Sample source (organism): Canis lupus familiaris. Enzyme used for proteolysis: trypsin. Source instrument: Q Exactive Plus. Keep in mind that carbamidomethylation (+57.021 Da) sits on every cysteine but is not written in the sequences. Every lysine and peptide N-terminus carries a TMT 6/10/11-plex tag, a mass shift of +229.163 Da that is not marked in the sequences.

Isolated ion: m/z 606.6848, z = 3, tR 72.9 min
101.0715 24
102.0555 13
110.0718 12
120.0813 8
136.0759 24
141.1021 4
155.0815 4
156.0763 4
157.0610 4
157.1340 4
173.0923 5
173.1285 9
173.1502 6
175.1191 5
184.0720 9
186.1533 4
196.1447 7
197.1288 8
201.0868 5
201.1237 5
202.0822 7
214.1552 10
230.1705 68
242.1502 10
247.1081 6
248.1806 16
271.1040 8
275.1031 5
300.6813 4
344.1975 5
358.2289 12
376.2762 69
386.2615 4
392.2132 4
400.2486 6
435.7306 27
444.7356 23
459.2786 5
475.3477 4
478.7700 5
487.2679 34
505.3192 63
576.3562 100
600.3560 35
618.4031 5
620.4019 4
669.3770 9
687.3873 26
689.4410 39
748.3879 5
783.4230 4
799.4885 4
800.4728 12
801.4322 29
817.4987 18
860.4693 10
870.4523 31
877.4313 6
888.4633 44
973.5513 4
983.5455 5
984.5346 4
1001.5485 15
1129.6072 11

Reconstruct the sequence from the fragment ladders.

Precursor (3+) at m/z 606.6848: neutral mass 1817.033 Da.

y ions in order from the C-terminus, measured from water plus a proton (19.018):
y1 376.2762: +357.2584 = K(+229.16)
y2 505.3192: +129.0430 = E
y3 576.3562: +71.0370 = A
y4 689.4410: +113.0848 = L/I
y5 817.4987: +128.0577 = Q
Gap from the last y ion to MH+: 1000.54 = an open gap

b ladder, read from the N-terminal end, beginning with a proton (1.007):
b1 358.2289: +357.2216 = Q with the terminal +229.16
b2 487.2679: +129.0390 = E
b3 600.3560: +113.0881 = L/I
b4 687.3873: +87.0313 = S
b5 801.4322: +114.0449 = N
b6 888.4633: +87.0311 = S
b7 1001.5485: +113.0852 = L/I
b8 1129.6072: +128.0587 = Q

It matches QELSNSLQIAEK, which is 1817.030 Da by calculation. The mass differences alone cannot distinguish L from I.

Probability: 0.99
Fragment matches:
576.3562	y3+
376.2762	y1+
230.1705	whole tag
505.3192	y2+
888.4633	b6+
689.4410	y4+
600.3560	b3+
487.2679	b2+
870.4523	b6-H2O+
801.4322	b5+
687.3873	b4+
101.0715	immonium Q
817.4987	y5+
1001.5485	b7+
102.0555	immonium E
358.2289	b1+
800.4728	y5-NH3+
1129.6072	b8+
242.1502	int LQ
860.4693	a6+
214.1552	int LQ-CO
173.1285	int LS-CO
669.3770	b4-H2O+
184.0720	int SN-H2O
202.0822	int SN
400.2486	y5-H2O++
459.2786	a2+
173.0923	int AE-CO
201.0868	int AE
983.5455	b7-H2O+
201.1237	int LS
973.5513	a7+
783.4230	b5-H2O+
799.4885	y5-H2O+